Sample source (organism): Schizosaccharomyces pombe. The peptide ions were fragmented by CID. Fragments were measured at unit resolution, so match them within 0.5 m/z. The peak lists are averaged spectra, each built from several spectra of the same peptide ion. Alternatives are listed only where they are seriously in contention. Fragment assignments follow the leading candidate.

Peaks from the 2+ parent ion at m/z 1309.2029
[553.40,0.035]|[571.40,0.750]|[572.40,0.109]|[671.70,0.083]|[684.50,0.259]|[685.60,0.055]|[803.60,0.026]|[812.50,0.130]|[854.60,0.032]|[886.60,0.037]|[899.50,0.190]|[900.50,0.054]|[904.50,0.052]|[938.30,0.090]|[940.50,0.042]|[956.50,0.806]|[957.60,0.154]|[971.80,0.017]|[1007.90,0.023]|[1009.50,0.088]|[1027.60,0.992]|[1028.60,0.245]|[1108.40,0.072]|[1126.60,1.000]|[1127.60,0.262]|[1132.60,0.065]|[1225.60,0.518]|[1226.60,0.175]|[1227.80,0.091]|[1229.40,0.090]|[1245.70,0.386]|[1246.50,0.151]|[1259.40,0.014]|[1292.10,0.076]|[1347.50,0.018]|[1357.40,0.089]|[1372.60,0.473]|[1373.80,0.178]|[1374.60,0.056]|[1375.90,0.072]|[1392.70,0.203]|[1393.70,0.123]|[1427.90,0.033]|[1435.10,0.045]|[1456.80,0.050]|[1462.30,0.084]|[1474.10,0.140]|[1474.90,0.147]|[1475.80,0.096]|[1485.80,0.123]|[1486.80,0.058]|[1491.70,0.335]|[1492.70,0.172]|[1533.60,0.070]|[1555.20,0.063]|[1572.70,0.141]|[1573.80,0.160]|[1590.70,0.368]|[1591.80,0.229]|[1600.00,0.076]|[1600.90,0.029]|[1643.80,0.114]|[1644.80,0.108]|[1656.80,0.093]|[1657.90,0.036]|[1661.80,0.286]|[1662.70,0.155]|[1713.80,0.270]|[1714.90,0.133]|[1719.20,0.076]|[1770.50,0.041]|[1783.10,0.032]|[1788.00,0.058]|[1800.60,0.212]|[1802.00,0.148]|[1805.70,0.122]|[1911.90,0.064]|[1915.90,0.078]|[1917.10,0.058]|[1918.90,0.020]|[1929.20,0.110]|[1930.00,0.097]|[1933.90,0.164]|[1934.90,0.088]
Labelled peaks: [(553.40, "y5-H2O"), (571.40, "y5"), (684.50, "y6"), (685.60, "y6 M+1"), (812.50, "y7"), (886.60, "b8-H2O"), (899.50, "y8"), (900.50, "y8 M+1"), (904.50, "b8"), (956.50, "y9"), (957.60, "y9 M+1"), (1009.50, "y10-H2O"), (1027.60, "y10"), (1028.60, "y10 M+1"), (1126.60, "y11"), (1127.60, "y11 M+1"), (1132.60, "b11"), (1225.60, "y12"), (1226.60, "y12 M+1"), (1245.70, "b12"), (1246.50, "b12 M+1"), (1372.60, "y13"), (1392.70, "b13"), (1393.70, "b13 M+1"), (1485.80, "y14"), (1486.80, "y14 M+1"), (1491.70, "b14"), (1492.70, "b14 M+1"), (1572.70, "b15-H2O"), (1573.80, "b15-NH3"), (1590.70, "b15"), (1591.80, "b15 M+1"), (1600.00, "y15"), (1600.90, "y15 M+1"), (1643.80, "b16-H2O"), (1656.80, "y16"), (1657.90, "y16 M+1"), (1661.80, "b16"), (1662.70, "b16 M+1"), (1713.80, "y17"), (1714.90, "y17 M+1"), (1788.00, "b18-H2O"), (1805.70, "b18"), (1911.90, "y19-NH3"), (1915.90, "b19-H2O"), (1917.10, "b19-H2O M+1"), (1929.20, "y19"), (1930.00, "y19 M+1"), (1933.90, "b19"), (1934.90, "b19 M+1")]
Sequence: SLLEFVQSGGNLFVVAGSQLPEGIR, confident
Modified residues: none | Organism: Schizosaccharomyces pombe | Residues the ladder does not order: S1-V6, Q7-S8, P21-R25